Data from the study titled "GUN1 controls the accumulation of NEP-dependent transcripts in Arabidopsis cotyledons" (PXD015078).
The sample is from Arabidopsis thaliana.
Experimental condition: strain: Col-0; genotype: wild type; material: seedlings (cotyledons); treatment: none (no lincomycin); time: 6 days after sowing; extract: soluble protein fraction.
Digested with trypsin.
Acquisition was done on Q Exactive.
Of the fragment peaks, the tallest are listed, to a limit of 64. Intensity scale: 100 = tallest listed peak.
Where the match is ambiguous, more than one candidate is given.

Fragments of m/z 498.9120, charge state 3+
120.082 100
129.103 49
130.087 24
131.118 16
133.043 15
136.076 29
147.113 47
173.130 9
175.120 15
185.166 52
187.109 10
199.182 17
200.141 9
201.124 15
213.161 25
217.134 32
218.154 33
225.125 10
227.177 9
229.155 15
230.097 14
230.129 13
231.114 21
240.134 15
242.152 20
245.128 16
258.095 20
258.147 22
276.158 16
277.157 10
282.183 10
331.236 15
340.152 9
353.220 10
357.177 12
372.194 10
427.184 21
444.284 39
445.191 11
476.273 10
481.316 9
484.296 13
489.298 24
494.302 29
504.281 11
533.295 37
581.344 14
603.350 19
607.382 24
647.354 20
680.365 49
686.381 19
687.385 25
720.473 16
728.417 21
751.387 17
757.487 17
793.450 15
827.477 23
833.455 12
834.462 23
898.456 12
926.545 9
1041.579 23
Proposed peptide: EDISPC(+57.02)IFGSIEK (prob. 98%)
Formula: C65H103N15O23S | Monoisotopic mass: 1493.7072 Da | Precursor error: +4.7 ppm | Bonds covered: 7 of 12 | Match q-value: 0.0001
Fragment assignments:
120.082 100 imm F
129.103 49 y1-H2O+
130.087 24 y1-NH3+
131.118 16 unassigned
133.043 15 imm C(cam)
136.076 29 unassigned
147.113 47 y1+
173.130 9 unassigned
175.120 15 unassigned
185.166 52 unassigned
187.109 10 unassigned
199.182 17 unassigned
200.141 9 unassigned
201.124 15 unassigned
213.161 25 unassigned
217.134 32 unassigned
218.154 33 unassigned
225.125 10 unassigned
227.177 9 unassigned
229.155 15 unassigned
230.097 14 unassigned
230.129 13 y4-NH3++
231.114 21 unassigned
240.134 15 unassigned
242.152 20 unassigned
245.128 16 unassigned
258.095 20 unassigned
258.147 22 y2-H2O+
276.158 16 y2+
277.157 10 unassigned
282.183 10 unassigned
331.236 15 unassigned
340.152 9 b3-H2O+
353.220 10 unassigned
357.177 12 unassigned
372.194 10 unassigned
427.184 21 b4-H2O+
444.284 39 unassigned
445.191 11 b4+
476.273 10 y4+
481.316 9 unassigned
484.296 13 unassigned
489.298 24 unassigned
494.302 29 unassigned
504.281 11 unassigned
533.295 37 y5+
581.344 14 unassigned
603.350 19 unassigned
607.382 24 unassigned
647.354 20 unassigned
680.365 49 y6+
686.381 19 unassigned
687.385 25 unassigned
720.473 16 unassigned
728.417 21 unassigned
751.387 17 unassigned
757.487 17 unassigned
793.450 15 y7+
827.477 23 unassigned
833.455 12 unassigned
834.462 23 unassigned
898.456 12 unassigned
926.545 9 unassigned
1041.579 23 unassigned